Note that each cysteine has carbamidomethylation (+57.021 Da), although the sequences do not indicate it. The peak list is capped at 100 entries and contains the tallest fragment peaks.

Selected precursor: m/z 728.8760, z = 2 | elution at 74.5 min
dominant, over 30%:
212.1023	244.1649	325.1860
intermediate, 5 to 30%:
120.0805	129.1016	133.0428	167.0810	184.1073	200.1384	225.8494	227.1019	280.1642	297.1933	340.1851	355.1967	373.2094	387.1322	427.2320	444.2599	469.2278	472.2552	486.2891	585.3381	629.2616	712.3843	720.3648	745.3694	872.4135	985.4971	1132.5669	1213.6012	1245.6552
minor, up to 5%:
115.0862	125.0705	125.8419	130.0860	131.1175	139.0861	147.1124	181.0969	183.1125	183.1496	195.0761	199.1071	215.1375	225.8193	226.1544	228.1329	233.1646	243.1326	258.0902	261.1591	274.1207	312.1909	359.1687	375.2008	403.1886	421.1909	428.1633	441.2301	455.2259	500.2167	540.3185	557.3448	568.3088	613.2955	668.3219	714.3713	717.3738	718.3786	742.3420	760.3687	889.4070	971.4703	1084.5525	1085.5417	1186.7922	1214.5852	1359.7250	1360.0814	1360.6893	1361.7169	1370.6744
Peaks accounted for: 147.11 is y1 | 244.16 is y2 | 373.21 is y3 | 486.29 is y4 | 712.38 is y6 | 872.41 is y7 | 985.50 is y8 | 1132.57 is y9 | 1245.66 is y10 | 212.10 is b2 | 325.19 is b3 | 472.26 is b4 | 585.34 is b5 | 745.37 is b6 | 971.47 is b8 | 1084.55 is b9 | 1213.60 is b10 | 129.10 is y1-18 | 130.09 is y1-17 | 226.15 is y2-18 | 355.20 is y3-18 | 195.08 is b2-17 | 455.23 is b4-17 | 568.31 is b5-17 | 184.11 is a2 | 297.19 is a3 | 444.26 is a4 | 557.34 is a5 | 717.37 is a6 | 720.36 is p-17^2+ | 199.11 is int PE-28 | 200.14 is int NI-28 | 215.14 is int EI-28 | 227.10 is int PE | 228.13 is int NI | 233.16 is int IF-28 | 243.13 is int EI | 258.09 is int CP | 261.16 is int IF | 274.12 is int LC | 340.19 is int PEI | 375.20 is int NIF | 387.13 is int CPE | 421.19 is int FLC | 469.23 is int PEIE | 500.22 is int LCPE | 120.08 is imm(F) | 133.04 is imm(C(cam))
Candidate: PNIFLCPEIEPK (99%)
Modifications: only the fixed ones
Calculated monoisotopic mass: 1455.7432 Da
Explained intensity: 85%
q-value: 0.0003
Precursor neutral mass: 1455.737 Da

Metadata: In terms of species, the sample is from Homo sapiens. Protease: trypsin. MS instrument: Q Exactive | fragmentation: HCD.